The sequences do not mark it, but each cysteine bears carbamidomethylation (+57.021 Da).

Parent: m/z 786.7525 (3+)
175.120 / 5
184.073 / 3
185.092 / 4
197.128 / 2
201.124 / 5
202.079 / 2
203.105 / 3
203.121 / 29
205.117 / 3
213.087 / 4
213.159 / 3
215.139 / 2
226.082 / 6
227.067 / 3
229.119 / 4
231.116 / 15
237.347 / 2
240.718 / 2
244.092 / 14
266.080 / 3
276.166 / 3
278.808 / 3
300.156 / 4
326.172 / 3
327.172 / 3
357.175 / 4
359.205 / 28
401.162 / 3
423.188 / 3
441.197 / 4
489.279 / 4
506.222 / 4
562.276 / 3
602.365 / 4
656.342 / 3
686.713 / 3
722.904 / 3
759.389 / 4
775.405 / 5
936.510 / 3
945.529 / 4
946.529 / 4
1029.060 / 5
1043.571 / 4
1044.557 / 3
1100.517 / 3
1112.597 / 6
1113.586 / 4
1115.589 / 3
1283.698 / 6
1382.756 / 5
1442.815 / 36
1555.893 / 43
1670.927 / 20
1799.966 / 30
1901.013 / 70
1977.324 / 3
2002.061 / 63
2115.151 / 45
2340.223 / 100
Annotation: 175.120 = y1 | 197.128 = int(LT-H2O) | 201.124 = int(DL-CO) | 215.139 = int(LT) | 226.082 = b2-H2O | 227.067 = b2-NH3 | 229.119 = int(DL) | 244.092 = b2 | 326.172 = int(DIP) | 357.175 = b3 | 441.197 = b4-NH3 | 489.279 = y4 | 602.365 = y5 | 945.529 = y8 | 946.529 = y8 iso1 | 1115.589 = y19 2+ | 1442.815 = y12 | 1555.893 = y13 | 1670.927 = y14 | 1799.966 = y15 | 1901.013 = y16 | 2002.061 = y17 | 2115.151 = y18
Proposed sequence: QDLTTEDIPRMITEIITNVR 0.99
Calculated mass: 2357.2261 Da; Mass error: +4.1 ppm; Matched intensity: 57%; Observed mass: 2357.236 Da; Residues whose order the peaks leave open: P9-I12, T13-I15, T17-V19

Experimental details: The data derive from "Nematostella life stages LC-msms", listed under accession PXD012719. This one is from Nematostella vectensis. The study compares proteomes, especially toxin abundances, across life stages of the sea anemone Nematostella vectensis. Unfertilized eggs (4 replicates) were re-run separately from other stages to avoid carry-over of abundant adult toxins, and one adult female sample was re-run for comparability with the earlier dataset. Peptides were produced with trypsin as the protease. Spectra were acquired on Q Exactive. The peak lists were processed by MaxQuant, which moves fragments of known charge to their 1+ m/z.